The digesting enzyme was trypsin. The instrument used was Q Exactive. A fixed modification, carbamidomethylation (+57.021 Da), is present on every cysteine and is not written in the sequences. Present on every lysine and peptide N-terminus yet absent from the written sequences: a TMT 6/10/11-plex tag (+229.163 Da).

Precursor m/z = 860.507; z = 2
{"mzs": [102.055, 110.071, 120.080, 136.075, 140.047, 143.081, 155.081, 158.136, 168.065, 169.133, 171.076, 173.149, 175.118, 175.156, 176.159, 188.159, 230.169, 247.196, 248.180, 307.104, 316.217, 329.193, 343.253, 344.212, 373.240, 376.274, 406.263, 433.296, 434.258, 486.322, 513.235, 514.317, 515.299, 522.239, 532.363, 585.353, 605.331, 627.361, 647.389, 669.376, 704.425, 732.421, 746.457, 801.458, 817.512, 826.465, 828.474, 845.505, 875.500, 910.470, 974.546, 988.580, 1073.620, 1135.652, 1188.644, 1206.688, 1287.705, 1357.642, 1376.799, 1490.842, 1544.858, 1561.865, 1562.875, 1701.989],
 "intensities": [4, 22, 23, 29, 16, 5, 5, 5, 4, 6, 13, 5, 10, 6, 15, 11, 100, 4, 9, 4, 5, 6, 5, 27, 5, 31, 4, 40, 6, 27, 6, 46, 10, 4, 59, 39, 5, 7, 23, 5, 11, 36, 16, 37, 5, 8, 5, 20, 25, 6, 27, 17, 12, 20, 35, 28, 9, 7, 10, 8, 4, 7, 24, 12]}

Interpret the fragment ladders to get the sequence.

Taking the precursor at m/z 860.507 with its charge of 2+, we get a neutral mass of 1718.999 Da.

y-ion ladder, read starting at the C-terminus, from H2O plus a proton (19.018):
y1 376.274: +357.256 = K(+229.16)
y2 433.296: +57.022 = G
y3 532.363: +99.067 = V
y4 647.389: +115.026 = D
y5 746.457: +99.068 = V
y6 875.500: +129.043 = E
y7 988.580: +113.080 = L/I
y8 1135.652: +147.072 = F
y9 1206.688: +71.036 = A
y11 1376.799: +170.111 = possibly A + V, or G + L/I (order not shown)
From the final y ion to the whole peptide (MH+): 343.21 = N with the terminal +229.16

Start at 1.007 (a proton) and follow the b series from the N-terminus:
b1 344.212: +343.205 = N with the terminal +229.16
b3 514.317: +170.105 = possibly A + V, or G + L/I (order not shown)
b4 585.353: +71.036 = A
b5 732.421: +147.068 = F
b6 845.505: +113.084 = L/I
b7 974.546: +129.041 = E
b8 1073.620: +99.074 = V
b9 1188.644: +115.024 = D
b10 1287.705: +99.061 = V
Final b -> MH+ less water: 414.29 = possibly G + K(+229.16) (order not shown)

So far the sequence reads N<170.105>AFLEVDVGK, with masses in place of the unread parts. L = Leu or Ile.

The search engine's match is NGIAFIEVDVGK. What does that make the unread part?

170.105 = GI (calculated 170.106)
Peptide mass: 1718.997 Da (calculated).

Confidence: 99%
Peak identities:
mz,ion
230.169,tag ion
532.363,y3
514.317,b3
433.296,y2
585.353,b4
732.421,b5
1188.644,b9
376.274,y1
1206.688,y9
486.322,a3
974.546,b7
344.212,b1
875.500,y6
120.080,immonium F
647.389,y4
1135.652,y8
845.505,b6
988.580,y7
746.457,y5
1073.620,b8
704.425,a5
1376.799,y11
1287.705,b10
373.240,a2
817.512,a6
828.474,b6-NH3
316.217,a1
102.055,immonium E